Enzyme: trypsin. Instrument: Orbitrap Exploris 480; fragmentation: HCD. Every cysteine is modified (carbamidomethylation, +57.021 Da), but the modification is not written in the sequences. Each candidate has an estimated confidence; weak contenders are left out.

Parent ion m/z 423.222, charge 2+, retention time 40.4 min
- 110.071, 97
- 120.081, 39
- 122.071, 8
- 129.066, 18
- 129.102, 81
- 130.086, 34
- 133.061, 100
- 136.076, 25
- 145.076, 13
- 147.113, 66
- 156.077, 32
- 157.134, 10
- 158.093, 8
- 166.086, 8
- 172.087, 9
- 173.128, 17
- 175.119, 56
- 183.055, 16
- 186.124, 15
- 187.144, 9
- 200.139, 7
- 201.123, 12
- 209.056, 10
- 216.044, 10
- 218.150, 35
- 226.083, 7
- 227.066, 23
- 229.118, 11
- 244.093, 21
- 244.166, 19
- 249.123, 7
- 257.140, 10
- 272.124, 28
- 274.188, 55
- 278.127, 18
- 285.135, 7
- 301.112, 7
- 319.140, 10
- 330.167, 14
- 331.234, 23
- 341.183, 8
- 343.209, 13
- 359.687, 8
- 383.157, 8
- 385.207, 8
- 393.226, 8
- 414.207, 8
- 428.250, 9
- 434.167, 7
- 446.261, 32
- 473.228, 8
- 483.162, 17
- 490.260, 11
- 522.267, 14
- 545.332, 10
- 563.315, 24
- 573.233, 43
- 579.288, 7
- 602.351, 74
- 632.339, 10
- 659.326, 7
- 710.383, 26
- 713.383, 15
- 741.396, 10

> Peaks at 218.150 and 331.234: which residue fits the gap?
The spacing comes out at 113.084. That corresponds to leucine or isoleucine (L/I), residue mass 113.084.

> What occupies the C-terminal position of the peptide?
K (lysine).

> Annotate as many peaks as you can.
- 147.11: y1+
- 218.15: y2+
- 331.23: y3+
- 446.26: y4+
- 545.33: y5+
- 602.35: y6+
- 244.09: b2+
- 301.11: b3+
- 129.10: y1-H2O+
- 130.09: y1-NH3+
- 200.14: y2-H2O+
- 201.12: y2-NH3+
- 428.25: y4-H2O+
- 713.38: y7-NH3+
- 226.08: b2-H2O+
- 227.07: b2-NH3+
- 383.16: b4-NH3+
- 272.12: internal GVD
- 385.21: internal GVDL

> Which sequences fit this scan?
{"DQGVDLAK": "99%"}

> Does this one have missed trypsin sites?
There are none.

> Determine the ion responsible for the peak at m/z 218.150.
You are looking at y2+ at m/z 218.150, which corresponds to the last 2 residues (AK), charge 1+.